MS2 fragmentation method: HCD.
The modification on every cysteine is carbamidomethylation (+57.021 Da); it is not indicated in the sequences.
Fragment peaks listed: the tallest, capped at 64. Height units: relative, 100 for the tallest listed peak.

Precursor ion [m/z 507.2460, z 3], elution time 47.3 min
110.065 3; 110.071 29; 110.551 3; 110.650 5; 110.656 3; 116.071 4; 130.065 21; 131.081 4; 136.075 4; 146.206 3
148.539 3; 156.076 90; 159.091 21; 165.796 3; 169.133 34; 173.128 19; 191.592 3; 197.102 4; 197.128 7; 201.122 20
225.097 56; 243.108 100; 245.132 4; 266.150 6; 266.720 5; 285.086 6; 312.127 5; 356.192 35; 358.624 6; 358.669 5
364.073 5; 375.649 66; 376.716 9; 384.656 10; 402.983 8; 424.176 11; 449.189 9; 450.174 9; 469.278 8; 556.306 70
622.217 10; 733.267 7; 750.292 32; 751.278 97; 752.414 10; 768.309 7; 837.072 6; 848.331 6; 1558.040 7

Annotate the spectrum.
156.076 y1 +H, 356.192 y3 +IS, 469.278 y4 +L, 556.306 y5 +S, 376.716 y7 2+ +PV, 243.108 b2 +QN, 768.309 b6, 384.656 b6 2+, 225.097 b2-H2O, 312.127 b3-H2O, 449.189 b4-H2O, 450.174 b4-NH3, 750.292 b6-H2O, 751.278 b6-NH3, 375.649 b6-H2O 2+, 848.331 b7-NH3, 424.176 b7-H2O 2+, 169.133 int PV-CO, 173.128 int SL-CO, 197.128 int PV, 201.122 int SL, 110.071 immonium H, 159.091 immonium W

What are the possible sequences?
QNSHWDPVSLISH
Confidence: 0.99

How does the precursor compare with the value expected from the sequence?
m/z (calc) = 507.2478; error = -3.5 ppm.

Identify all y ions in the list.
y1, y3, y4, y5 and y7.

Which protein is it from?
Mitochondrial fission regulator 2 (MTFR2, Q6P444), residues 303 to 315.

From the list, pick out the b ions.
b2 and b6.